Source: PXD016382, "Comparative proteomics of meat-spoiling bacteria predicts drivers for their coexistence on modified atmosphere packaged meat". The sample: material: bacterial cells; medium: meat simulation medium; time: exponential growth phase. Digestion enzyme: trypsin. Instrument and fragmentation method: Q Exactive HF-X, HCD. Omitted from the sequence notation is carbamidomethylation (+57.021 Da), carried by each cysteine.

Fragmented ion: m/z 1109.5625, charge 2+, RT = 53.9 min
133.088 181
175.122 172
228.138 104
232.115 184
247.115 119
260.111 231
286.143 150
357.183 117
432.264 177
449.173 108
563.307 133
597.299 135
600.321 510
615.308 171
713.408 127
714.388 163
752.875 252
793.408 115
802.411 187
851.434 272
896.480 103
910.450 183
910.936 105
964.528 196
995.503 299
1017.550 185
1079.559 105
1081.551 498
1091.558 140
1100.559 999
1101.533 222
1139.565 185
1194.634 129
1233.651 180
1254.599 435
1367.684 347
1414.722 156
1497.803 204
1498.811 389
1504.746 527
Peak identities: 175.122 [y1], 432.264 [y4], 563.307 [y5], 896.480 [y8], 1139.565 [y10], 1254.599 [y11], 1367.684 [y12], 1504.746 [y13], 752.875 [y13++], 802.411 [y14++], 910.450 [y16++], 995.503 [y18++], 286.143 [b3], 615.308 [b6], 851.434 [b8], 964.528 [b9], 1079.559 [b10], 793.408 [y14-H2O++], 597.299 [b6-H2O], 1100.559 [precursor-H2O++]
Proposed peptide: EVGLTDVHLDENGYLMGTVR
Match probability: 99%
Modified residues: none | Elemental formula: C95H152N26O33S | Precursor error: +16.6 ppm | Intensity explained: 56% | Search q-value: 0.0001 | Source protein: Peptidase T (pepT, A0A1D2LGF3) | Measured neutral mass: 2217.110 Da